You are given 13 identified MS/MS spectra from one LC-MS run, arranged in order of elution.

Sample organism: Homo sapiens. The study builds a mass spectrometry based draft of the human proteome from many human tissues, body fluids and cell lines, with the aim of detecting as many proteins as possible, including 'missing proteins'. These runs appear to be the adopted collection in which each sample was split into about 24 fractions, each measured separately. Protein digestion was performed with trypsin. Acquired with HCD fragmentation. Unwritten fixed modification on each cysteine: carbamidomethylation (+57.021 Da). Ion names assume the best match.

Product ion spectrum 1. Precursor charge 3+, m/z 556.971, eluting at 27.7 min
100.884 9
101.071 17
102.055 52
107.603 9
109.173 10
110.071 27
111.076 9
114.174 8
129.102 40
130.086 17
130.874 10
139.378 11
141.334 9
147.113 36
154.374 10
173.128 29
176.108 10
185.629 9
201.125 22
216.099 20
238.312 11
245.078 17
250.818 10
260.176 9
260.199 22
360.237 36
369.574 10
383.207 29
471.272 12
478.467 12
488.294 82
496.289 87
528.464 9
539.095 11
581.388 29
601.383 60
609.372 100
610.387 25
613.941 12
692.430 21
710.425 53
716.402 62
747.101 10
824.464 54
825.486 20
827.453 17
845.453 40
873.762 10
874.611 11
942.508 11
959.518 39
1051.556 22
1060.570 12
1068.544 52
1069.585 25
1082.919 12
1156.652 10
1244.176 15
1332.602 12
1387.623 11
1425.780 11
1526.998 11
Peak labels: y1 +K (147.113) | y3 +GR (360.237) | y4 +Q (488.294) | y5 +L (601.383) | y6 +D (716.402) | y7 +E (845.453) | b3 +RPE (383.207) | b4 +L (496.289) | b5 +L (609.372) | b6 +T (710.425) | b7 +N (824.464) | b9 +ED (1068.544) | y1-H2O (129.102) | y1-NH3 (130.086) | y4-NH3 (471.272) | y7-H2O (827.453) | int(TN) (216.099) | int(ED) (245.078) | imm Q (101.071) | imm E (102.055)
Best candidate: RPELLTNEDLQGRK (0.99)

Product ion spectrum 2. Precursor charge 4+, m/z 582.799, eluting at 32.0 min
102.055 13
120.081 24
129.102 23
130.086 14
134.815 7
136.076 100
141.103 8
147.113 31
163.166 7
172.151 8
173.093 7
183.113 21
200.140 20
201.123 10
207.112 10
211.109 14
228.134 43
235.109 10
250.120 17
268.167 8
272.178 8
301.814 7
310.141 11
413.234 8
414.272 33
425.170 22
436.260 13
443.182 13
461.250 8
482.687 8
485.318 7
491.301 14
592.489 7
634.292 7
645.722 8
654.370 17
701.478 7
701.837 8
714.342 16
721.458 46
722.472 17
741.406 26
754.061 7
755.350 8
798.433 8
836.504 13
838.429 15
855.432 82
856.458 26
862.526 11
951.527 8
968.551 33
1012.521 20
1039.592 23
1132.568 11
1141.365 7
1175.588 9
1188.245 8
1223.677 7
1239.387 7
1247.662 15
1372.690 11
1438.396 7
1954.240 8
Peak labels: y1 +K (147.113) | y7 (855.432) | b2 +LN (228.134) | y1-H2O (129.102) | y1-NH3 (130.086) | b2-NH3 (211.109) | b8-H2O 2+ (461.250) | a2 (200.140) | imm E (102.055) | imm Y (136.076)
Best candidate: LNIARNEQDAYAINSYTRSK selected as M+1 (0.85)

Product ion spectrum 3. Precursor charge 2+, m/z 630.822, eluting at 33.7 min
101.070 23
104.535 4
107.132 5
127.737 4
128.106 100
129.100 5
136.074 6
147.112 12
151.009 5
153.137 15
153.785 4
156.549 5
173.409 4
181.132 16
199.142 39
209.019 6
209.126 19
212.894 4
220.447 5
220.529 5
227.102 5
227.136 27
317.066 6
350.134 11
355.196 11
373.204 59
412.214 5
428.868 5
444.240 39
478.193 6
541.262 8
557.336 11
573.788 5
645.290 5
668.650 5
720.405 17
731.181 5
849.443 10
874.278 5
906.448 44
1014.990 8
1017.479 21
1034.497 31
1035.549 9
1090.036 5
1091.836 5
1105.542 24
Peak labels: y1 +K (147.112) | y3 +PE (373.204) | y4 +A (444.240) | y5 +I (557.336) | y7 +EY (849.443) | y8 +G (906.448) | y9 +Q (1034.497) | y10 +A (1105.542) | b2 +(+42.01)-LA (227.136) | b3 +Q (355.196) | b4 +G (412.214) | b5 +E (541.262) | y1-H2O (129.100) | y9-NH3 (1017.479) | b2-H2O (209.126) | a1 (128.106) | a2 (199.142) | int(PE) (227.102) | int(GEY) (350.134) | imm Q (101.070) | imm Y (136.074)
Best candidate: (+42.01)-LAQGEYIAPEK (0.90)

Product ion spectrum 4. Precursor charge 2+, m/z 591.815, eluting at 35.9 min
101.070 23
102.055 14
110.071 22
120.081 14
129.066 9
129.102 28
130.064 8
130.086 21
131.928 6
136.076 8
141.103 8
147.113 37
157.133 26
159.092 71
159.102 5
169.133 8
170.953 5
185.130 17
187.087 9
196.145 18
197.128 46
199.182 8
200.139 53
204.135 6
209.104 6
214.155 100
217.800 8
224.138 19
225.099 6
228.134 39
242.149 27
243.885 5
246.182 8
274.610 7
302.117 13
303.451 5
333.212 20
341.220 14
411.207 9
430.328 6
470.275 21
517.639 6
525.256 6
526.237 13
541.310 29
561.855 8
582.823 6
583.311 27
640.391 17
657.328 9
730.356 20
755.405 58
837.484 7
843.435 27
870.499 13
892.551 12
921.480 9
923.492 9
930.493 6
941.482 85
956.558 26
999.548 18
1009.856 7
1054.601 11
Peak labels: y1 +K (147.113) | y2 +V (246.182) | y3 +S (333.212) | y4 +H (470.275) | y5 +A (541.310) | y7 +DV (755.405) | y8 +W (941.482) | b2 +QL (242.149) | y1-H2O (129.102) | y1-NH3 (130.086) | y8-H2O (923.492) | b2-H2O (224.138) | b3-NH3 (411.207) | b4-H2O (525.256) | b4-NH3 (526.237) | a1 (101.070) | a2 (214.155) | p-H2O 2+ (582.823) | p-NH3 2+ (583.311) | int(AH) (209.104) | int(HS) (225.099) | imm H (110.071) | imm W (159.092)
Best candidate: QLWDVAHSVK (0.99)

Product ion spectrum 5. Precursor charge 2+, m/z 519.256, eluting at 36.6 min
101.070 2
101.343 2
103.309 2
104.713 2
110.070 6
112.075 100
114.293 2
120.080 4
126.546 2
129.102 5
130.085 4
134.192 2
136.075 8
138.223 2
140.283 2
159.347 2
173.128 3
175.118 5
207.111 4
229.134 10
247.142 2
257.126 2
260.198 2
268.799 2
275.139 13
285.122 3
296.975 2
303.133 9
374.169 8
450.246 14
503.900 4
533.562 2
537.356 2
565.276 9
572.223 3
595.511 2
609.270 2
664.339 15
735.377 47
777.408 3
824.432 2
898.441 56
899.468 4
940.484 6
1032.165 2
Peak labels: y1 +R (175.118) | y3 +FQ (450.246) | y4 +D (565.276) | y5 +V (664.339) | y6 +A (735.377) | y7 +Y (898.441) | b2 +(+42.01)-PY (303.133) | b3 +A (374.169) | b2-H2O (285.122) | a1 (112.075) | a2 (275.139) | imm Q (101.070) | imm F (120.080) | imm Y (136.075)
Best candidate: (+42.01)-PYAVDFQR (0.99)

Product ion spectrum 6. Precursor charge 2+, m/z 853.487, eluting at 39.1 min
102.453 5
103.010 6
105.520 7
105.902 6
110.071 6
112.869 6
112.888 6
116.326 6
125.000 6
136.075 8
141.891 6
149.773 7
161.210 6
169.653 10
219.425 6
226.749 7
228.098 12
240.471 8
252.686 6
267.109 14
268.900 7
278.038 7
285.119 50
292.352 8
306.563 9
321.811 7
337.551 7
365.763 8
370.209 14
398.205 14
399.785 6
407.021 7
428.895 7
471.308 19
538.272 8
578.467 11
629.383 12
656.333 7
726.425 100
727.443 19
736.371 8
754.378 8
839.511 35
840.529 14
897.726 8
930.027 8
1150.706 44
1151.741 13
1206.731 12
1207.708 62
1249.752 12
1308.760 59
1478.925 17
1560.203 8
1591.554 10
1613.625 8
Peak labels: y4 (471.308) | y6 +GT (629.383) | y7 +P (726.425) | y8 +L (839.511) | y11 +PTL (1150.706) | y12 +G (1207.708) | y13 +T (1308.760) | b2 +(+42.01)-GQ (228.098) | b3 +G (285.119) | b4 +L (398.205) | b8 (754.378) | b3-H2O (267.109) | b6-H2O (538.272) | b8-H2O (736.371) | a4 (370.209)
Best candidate: (+42.01)-GQGLTGPTLLPGTPARK (0.99)

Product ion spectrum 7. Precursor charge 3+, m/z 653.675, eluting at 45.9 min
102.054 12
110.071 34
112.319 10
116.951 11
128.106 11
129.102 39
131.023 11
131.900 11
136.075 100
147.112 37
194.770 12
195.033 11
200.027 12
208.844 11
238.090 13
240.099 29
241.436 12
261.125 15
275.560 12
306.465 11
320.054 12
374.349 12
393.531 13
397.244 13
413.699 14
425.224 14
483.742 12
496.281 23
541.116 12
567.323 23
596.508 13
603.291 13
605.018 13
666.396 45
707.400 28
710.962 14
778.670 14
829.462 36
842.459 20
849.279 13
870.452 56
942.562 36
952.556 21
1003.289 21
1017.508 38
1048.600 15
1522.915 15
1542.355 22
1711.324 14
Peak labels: y1 +K (147.112) | y4 +TTF (496.281) | y5 +A (567.323) | y6 +V (666.396) | y7 +Y (829.462) | b8 (707.400) | b9 +Y (870.452) | b10 +M(+15.99) (1017.508) | a2 (129.102) | a9 (842.459) | imm H (110.071) | imm Y (136.075)
Best candidate: GVVHTVGGYM(+15.99)LYVATTFK (0.90)

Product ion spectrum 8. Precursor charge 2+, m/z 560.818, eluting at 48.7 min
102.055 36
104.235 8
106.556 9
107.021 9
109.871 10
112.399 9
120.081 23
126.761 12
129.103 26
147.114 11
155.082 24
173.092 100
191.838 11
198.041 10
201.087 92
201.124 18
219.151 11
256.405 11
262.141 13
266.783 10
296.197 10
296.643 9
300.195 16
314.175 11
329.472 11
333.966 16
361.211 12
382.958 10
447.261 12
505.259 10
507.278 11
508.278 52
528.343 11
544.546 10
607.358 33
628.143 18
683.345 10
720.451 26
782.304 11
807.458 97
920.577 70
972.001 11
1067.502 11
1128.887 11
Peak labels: y1 +K (147.114) | y2 +D (262.141) | y3 +V (361.211) | y4 +F (508.278) | y7 +SLV (807.458) | b2 +AE (201.087) | b3 +L (314.175) | y1-H2O (129.103) | a2 (173.092) | int(LS) (201.124) | int(SLV) (300.195) | int(SLVF) (447.261) | imm E (102.055) | imm F (120.081)
Best candidate: AELSLVFVDK (0.99)

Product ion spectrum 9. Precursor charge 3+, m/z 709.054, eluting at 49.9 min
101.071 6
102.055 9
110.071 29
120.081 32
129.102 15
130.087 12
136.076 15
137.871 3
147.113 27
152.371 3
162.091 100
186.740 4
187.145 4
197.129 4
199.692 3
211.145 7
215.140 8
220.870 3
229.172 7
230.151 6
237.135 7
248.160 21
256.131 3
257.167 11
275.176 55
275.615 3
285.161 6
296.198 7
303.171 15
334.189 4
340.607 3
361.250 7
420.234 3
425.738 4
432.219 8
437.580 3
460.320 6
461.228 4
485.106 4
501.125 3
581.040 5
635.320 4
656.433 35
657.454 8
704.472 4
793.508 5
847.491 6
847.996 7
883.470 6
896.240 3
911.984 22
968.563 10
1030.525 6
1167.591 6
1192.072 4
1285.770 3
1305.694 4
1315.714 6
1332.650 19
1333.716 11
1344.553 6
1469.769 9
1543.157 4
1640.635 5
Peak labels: y1 +K (147.113) | y2 +T (248.160) | y3 +L (361.250) | y4 +V (460.320) | y6 +PV (656.433) | y7 +H (793.508) | y16 2+ (911.984) | b2 +(+42.01)-FL (303.171) | b3 +E (432.219) | b11 (1332.650) | y1-H2O (129.102) | y1-NH3 (130.087) | y2-H2O (230.151) | b2-H2O (285.161) | a1 (162.091) | a2 (275.176) | int(LT-CO) (187.145) | int(PV) (197.129) | int(LT) (215.140) | int(PVV) (296.198) | int(HPV) (334.189) | imm Q (101.071) | imm E (102.055) | imm H (110.071) | imm F (120.081)
Best candidate: (+42.01)-FLEEATRVSQEHPVVLTK (0.90)

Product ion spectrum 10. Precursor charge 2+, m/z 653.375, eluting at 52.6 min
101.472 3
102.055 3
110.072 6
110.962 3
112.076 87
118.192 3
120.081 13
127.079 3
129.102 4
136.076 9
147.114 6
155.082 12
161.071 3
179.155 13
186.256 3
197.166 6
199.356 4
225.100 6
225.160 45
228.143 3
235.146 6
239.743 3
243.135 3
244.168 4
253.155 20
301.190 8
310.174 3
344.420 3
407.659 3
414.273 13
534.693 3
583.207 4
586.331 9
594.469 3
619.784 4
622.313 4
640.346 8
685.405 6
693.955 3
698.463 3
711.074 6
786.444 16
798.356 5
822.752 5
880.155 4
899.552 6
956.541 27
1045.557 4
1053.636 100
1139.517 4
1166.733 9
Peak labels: y1 +K (147.114) | y2 +P (244.168) | y3 +G (301.190) | y4 +I (414.273) | y6 +GD (586.331) | y7 +V (685.405) | y8 +T (786.444) | y10 +GI (956.541) | b2 +(+42.01)-PL (253.155) | y1-H2O (129.102) | b2-H2O (235.146) | a1 (112.076) | a2 (225.160) | int(PG) (155.082)
Best candidate: (+42.01)-PLPGITVGDIGPK (0.99)

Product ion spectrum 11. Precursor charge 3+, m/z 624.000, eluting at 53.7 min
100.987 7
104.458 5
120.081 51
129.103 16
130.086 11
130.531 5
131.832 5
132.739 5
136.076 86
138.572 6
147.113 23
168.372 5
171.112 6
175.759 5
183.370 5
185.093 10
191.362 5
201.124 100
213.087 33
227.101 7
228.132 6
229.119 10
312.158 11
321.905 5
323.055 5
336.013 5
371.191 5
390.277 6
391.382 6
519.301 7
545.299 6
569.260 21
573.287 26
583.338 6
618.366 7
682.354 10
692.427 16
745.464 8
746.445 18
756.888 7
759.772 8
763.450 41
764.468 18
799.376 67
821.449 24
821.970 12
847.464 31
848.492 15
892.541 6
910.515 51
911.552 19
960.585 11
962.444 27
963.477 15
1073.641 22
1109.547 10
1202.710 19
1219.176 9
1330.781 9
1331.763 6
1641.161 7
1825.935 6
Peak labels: y1 +K (147.113) | y5 (618.366) | y7 +TQ (847.464) | y9 +LI (1073.641) | y14 2+ (821.449) | b2 +DL (229.119) | y1-H2O (129.103) | y1-NH3 (130.086) | a2 (201.124) | int(PDV) (312.158) | int(QEL) (371.191) | int(PDVQE) (569.260)
Best candidate: DLPDVQELITQVRSEK (0.90)

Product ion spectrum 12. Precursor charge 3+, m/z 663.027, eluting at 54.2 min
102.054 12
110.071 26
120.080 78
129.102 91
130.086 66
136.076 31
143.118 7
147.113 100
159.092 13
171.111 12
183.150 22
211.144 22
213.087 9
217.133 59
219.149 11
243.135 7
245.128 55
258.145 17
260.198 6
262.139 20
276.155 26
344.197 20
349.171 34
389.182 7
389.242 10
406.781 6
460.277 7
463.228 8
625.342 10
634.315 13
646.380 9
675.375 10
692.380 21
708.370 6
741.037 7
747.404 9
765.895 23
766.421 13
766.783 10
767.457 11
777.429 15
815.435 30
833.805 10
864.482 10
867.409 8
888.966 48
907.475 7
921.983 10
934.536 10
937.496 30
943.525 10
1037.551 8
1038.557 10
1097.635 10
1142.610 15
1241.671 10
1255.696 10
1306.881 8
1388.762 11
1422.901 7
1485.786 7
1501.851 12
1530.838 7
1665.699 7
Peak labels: y1 +K (147.113) | y2 +E (276.155) | y3 +I (389.242) | y4 +A (460.277) | y13 2+ (765.895) | y14 2+ +V (815.435) | y15 2+ +F (888.966) | y16 2+ +P (937.496) | b2 +IP (211.144) | y1-H2O (129.102) | y1-NH3 (130.086) | y2-H2O (258.145) | a2 (183.150) | int(PF-CO) (217.133) | int(IE) (243.135) | int(PF) (245.128) | int(PFV) (344.197) | int(FSPG) (389.182) | imm E (102.054) | imm F (120.080) | imm Y (136.076)
Best candidate: IPFVYSLRFSPGYAIEK (0.99)

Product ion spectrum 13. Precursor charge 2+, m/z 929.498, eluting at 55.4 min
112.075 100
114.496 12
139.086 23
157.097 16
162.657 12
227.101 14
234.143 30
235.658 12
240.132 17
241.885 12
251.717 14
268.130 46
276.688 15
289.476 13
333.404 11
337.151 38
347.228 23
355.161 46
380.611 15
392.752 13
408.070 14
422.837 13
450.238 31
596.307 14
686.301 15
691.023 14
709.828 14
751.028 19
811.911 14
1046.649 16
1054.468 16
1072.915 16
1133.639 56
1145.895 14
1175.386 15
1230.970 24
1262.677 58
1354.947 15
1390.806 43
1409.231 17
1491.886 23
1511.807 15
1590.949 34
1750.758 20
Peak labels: y2 +SK (234.143) | y3 +L (347.228) | y11 (1133.639) | y12 +E (1262.677) | b2 +(+42.01)-PQ (268.130) | b3 +S (355.161) | b5 +IQ (596.307) | b3-H2O (337.151) | b4-H2O (450.238) | a1 (112.075) | a2 (240.132)
Best candidate: (+42.01)-PQSIQESTGSIIEVLSK (0.90)